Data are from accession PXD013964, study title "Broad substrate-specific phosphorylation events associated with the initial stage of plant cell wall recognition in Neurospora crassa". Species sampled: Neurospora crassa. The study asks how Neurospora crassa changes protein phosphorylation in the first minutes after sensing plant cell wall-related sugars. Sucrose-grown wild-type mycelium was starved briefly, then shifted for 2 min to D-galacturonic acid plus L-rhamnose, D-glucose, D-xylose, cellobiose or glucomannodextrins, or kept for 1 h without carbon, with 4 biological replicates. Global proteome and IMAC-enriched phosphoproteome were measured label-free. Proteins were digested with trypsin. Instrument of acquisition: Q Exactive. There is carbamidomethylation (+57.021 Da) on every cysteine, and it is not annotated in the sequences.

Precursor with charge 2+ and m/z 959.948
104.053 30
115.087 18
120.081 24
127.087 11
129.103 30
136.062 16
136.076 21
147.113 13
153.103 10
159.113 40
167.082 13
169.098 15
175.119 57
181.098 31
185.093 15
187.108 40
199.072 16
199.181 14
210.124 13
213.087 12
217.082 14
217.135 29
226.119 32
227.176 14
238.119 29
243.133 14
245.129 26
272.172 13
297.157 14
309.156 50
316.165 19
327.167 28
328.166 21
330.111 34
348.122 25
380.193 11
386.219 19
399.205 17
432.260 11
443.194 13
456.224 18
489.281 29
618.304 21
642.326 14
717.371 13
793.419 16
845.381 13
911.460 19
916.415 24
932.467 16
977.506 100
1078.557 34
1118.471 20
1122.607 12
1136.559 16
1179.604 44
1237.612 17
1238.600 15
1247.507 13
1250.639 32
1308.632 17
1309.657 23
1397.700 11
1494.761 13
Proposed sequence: SVGT(+79.97)PFATTPSPTYSVAR (55%); or S(+79.97)VGTPFATTPSPTYSVAR (45%)
Source protein: RNA binding protein (NCU00556, Q7SF93); Organism: Neurospora crassa; Measured neutral mass: 1917.881 Da
Fragment matches under the best match: y9+ = 977.506 | y1+ = 175.119 | y11+ = 1179.604 | a2+ = 159.113 | b2+ = 187.108 | y10+ = 1078.557 | b3-H2O+ = 226.119 | y12+ = 1250.639 | b4-H3PO4+ = 327.167 | imm(F) = 120.081 | imm(Y) = 136.076 | int(PFA) = 316.165 | y7+ = 793.419 | b2-H2O+ = 169.098 | b7-H3PO4+ = 642.326 | y14+ = 1494.761 | y4+ = 432.260 | y13+ = 1397.700